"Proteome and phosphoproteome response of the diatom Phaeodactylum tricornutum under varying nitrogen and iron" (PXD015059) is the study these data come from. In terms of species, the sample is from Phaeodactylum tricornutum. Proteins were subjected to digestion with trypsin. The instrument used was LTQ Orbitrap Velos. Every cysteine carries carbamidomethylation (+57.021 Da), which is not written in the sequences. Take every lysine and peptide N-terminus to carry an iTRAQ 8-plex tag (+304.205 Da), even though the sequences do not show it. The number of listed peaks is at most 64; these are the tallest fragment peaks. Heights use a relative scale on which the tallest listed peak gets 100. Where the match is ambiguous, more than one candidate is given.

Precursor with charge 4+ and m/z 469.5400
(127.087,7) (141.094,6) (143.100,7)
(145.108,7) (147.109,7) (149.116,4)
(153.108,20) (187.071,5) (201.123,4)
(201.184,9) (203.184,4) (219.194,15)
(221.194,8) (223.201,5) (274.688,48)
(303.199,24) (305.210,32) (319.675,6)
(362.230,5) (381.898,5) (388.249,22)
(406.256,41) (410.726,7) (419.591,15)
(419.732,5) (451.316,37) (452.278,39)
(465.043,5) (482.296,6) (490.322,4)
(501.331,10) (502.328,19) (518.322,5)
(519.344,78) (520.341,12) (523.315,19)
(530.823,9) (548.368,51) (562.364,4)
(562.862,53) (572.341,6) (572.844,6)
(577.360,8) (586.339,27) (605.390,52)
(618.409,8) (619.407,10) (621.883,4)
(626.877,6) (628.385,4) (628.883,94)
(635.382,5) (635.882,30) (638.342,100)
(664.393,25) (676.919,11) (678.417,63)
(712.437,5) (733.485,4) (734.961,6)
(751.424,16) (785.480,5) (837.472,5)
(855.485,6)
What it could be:
1. FADLSKGPK	confident
Elemental formula: C65[13C]21H143N20[15N]3O22; Calculated monoisotopic mass: 1874.1394 Da; Intensity explained: 58%; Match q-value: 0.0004; Organism: Phaeodactylum tricornutum; Stretches of unproven order: none
Fragment assignments:
| m/z | ion |
|---|---|
| 187.071 | internal AD |
| 201.123 | internal LS |
| 274.688 | y2 2+ |
| 303.199 | y3 2+ |
| 305.210 | intact tag |
| 451.316 | y1 |
| 452.278 | b1 |
| 502.328 | internal SK-H2O |
| 519.344 | y4 2+ |
| 520.341 | internal SK |
| 523.315 | b2 |
| 548.368 | y2 |
| 562.862 | y5 2+ |
| 577.360 | internal SKG |
| 605.390 | y3 |
| 619.407 | y6 2+ |
| 626.877 | b6-H2O 2+ |
| 635.882 | b6 2+ |
| 638.342 | b3 |
| 664.393 | b7 2+ |
| 676.919 | y7 2+ |
| 712.437 | y8 2+ |
| 751.424 | b4 |